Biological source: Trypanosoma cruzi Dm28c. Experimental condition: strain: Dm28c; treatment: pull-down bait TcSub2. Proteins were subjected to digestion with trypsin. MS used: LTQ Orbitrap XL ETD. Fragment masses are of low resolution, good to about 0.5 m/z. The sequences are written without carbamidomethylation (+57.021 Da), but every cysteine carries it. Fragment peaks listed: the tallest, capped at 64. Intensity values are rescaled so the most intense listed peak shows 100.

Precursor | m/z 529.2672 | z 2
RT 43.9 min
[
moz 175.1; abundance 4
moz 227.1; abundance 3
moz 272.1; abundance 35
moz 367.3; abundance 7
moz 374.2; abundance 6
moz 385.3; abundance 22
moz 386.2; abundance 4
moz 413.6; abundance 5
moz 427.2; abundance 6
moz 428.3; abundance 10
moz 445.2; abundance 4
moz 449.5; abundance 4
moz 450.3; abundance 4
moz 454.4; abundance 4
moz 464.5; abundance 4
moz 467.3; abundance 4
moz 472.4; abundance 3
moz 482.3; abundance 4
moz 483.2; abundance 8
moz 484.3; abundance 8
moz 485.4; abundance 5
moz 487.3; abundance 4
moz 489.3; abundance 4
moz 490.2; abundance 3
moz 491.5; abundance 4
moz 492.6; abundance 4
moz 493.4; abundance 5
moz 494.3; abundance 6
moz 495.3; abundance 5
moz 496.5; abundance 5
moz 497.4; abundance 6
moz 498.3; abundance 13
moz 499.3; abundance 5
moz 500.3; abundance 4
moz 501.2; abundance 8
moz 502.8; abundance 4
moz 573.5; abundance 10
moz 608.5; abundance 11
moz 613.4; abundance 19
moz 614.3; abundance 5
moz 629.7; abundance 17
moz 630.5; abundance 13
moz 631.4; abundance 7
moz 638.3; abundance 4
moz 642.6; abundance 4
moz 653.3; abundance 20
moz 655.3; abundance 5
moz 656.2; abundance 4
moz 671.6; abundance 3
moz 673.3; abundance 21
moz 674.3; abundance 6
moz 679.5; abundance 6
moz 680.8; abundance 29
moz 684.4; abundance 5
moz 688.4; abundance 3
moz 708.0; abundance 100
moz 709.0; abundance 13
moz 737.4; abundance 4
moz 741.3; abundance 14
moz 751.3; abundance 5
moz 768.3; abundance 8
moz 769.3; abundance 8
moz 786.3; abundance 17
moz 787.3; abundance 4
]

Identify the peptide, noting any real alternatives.
DSNGADLIPR
Confidence: 99%

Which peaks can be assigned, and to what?
272.1: y2, 367.3: y3-H2O, 374.2: b4, 385.3: y3, 386.2: y3 M+1, 427.2: b5-H2O, 428.3: y8 2+ or b5-NH3, 445.2: b5, 498.3: y4, 499.3: y4 M+1, 613.4: y5, 614.3: y5 M+1, 655.3: b7-H2O, 673.3: b7, 674.3: b7 M+1, 684.4: y6, 741.3: y7, 768.3: b8-H2O, 786.3: b8, 787.3: b8 M+1

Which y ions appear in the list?
y2, y3, y4, y5, y6 and y7.